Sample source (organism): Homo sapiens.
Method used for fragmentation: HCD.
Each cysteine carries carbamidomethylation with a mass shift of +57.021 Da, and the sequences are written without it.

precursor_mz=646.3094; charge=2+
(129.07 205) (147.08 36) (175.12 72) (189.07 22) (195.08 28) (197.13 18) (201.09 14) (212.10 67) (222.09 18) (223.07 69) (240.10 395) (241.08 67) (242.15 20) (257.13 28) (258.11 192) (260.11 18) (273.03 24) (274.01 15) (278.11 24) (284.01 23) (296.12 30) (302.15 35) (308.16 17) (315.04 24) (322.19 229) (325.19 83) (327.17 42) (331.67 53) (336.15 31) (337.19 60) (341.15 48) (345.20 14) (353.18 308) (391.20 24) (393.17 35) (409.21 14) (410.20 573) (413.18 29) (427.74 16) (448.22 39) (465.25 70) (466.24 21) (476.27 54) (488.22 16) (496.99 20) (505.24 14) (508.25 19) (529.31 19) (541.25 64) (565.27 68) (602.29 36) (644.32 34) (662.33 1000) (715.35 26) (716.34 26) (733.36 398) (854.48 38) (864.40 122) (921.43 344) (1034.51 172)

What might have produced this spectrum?
EQLGMAPGGEFR, probability 0.99

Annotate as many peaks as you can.
y1 +R (175.12), y2 +F (322.19), y4 +GE (508.25), y5 +G (565.27), y6 +P (662.33), y6²⁺ (331.67), y7 +A (733.36), y8 +M (864.40), y9 +G (921.43), y10 +L (1034.51), b2 +EQ (258.11), y6-H2O (644.32), y7-H2O (715.35), y7-NH3 (716.34), b2-H2O (240.10), b2-NH3 (241.08), b3-H2O (353.18), b4-H2O (410.20), b5-H2O (541.25), internal-GM (189.07), internal-PGG (212.10), internal-QL (242.15), internal-GMA (260.11), internal-LGM (302.15), internal-PGGE (341.15), internal-PGGEF (488.22)

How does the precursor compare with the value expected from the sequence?
Computed m/z 646.3086, giving +1.2 ppm error.

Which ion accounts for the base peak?
The peak at m/z 662.33 belongs to y6, i.e. the last 6 residues (PGGEFR), charge 1+.

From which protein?
TraB domain-containing protein (TRABD, Q9H4I3), residues 161 to 172.